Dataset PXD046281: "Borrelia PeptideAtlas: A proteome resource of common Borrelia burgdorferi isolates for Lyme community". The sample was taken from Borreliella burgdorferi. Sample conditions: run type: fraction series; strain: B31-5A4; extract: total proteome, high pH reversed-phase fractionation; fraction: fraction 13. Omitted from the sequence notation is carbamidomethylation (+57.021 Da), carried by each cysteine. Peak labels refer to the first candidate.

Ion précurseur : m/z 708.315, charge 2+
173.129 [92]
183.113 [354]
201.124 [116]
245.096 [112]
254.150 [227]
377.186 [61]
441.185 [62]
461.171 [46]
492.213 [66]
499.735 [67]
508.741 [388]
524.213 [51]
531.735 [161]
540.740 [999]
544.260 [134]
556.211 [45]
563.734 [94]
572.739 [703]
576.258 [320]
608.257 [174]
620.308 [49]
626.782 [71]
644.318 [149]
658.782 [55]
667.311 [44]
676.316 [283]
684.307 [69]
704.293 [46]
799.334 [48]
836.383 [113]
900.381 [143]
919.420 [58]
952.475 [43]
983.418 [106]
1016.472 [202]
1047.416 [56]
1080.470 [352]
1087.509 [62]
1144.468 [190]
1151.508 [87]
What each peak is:
| m/z | ion |
|---|---|
| 540.740 | y9-CH4SO²⁺ |
| 572.739 | y9²⁺ |
| 183.113 | b2-H2O |
| 1080.470 | y9-CH4SO |
| 576.258 | y10-CH4SO²⁺ |
| 676.316 | parent-CH4SO²⁺ |
| 254.150 | b3-H2O |
| 1144.468 | y9 |
| 608.257 | y10²⁺ |
| 900.381 | y7 |
| 201.124 | b2 |
| 836.383 | y7-CH4SO |
| 983.418 | y8-CH4SO |
| 563.734 | y9-H2O²⁺ |
| 173.129 | a2 |
| 1151.508 | y10-CH4SO |
| 626.782 | y11-CH4SO²⁺ |
| 684.307 | y5 |
| 492.213 | y4-CH4SO |
| 441.185 | y3 |
| 377.186 | y3-CH4SO |
| 1047.416 | y8 |
| 658.782 | y11²⁺ |
| 524.213 | y8²⁺ |
| 620.308 | y5-CH4SO |
| 799.334 | y6 |
| 461.171 | int PM[Oxidation]TD |
| 704.293 | int PM[Oxidation]TDKD |
| 556.211 | y4 |
Top candidate: VTAPM[Oxidation]TDKDM[Oxidation]M[Oxidation]K
Estimated confidence: 0.99
Modified residues: oxidation on M5, oxidation on M10 and oxidation on M11 | Theoretical neutral mass: 1414.6142 Da | Matched intensity: 78% | Backbone bonds with an ion: 9 of 11 | Neutral mass: 1414.615 Da | Order not fixed by the main ion series: M10-K12